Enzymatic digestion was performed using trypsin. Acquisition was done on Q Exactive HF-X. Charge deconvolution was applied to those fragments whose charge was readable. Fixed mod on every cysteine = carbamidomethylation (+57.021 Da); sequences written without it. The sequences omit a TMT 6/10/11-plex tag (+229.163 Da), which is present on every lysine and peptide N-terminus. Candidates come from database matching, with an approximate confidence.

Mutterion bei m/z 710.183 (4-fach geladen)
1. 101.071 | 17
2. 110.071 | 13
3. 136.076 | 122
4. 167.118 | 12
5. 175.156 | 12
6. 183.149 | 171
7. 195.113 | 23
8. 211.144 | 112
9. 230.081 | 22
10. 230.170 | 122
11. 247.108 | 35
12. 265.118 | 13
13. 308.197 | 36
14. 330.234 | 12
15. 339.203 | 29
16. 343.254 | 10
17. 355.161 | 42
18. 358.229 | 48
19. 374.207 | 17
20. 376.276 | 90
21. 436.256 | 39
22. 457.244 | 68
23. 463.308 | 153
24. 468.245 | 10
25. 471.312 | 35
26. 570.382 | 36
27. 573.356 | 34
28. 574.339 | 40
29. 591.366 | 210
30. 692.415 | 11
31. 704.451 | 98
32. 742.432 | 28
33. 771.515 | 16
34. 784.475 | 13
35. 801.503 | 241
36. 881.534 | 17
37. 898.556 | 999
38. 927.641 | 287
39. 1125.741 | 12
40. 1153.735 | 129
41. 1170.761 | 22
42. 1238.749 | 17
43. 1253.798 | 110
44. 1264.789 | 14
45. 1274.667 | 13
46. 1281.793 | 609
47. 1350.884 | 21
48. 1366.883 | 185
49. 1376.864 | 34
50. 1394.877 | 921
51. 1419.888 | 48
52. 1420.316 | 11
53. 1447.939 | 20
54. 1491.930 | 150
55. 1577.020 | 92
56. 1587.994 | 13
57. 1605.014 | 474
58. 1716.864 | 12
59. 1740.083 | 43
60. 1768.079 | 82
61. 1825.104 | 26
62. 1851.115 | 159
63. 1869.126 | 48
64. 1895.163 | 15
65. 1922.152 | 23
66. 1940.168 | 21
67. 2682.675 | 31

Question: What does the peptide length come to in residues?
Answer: It contains 19 residues.

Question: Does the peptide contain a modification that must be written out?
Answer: None to report.

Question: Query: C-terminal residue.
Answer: Lysine, K.

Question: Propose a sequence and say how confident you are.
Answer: QLVKPEQLPIYTAPPLQSK
Confidence: 99%

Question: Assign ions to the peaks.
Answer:
immonium Q 101.071
immonium Y 136.076
int. PP-28 167.118
int. LP-28 183.149
int. PP 195.113
int. LP 211.144
intact tag 230.170
int. YT-18 247.108
int. YT 265.118
int. PPL 308.197
a1 330.234
int. QLP 339.203
int. PEQ 355.161
b1 358.229
int. PIY 374.207
y1 376.276
int. PPLQ 436.256
y2 463.308
int. PEQL 468.245
b2 471.312
b3 570.382
y3-18 573.356
y3-17 574.339
y3 591.366
y4 704.451
y5-17 784.475
y5 801.503
y6-17 881.534
y6 898.556
b4 927.641
a6 1125.741
b6 1153.735
a7 1253.798
b7 1281.793
a8 1366.883
b8-18 1376.864
b8 1394.877
b9 1491.930
a10 1577.020
b10-17 1587.994
b10 1605.014
a11 1740.083
b11 1768.079
b12-18 1851.115
b12 1869.126
b13-18 1922.152
b13 1940.168

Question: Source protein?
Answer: MICOS complex subunit MIC27 (APOOL, Q6UXV4), residues 34 to 52.

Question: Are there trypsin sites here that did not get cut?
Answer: Zero.

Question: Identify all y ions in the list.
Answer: y1, y2, y3, y4, y5 and y6.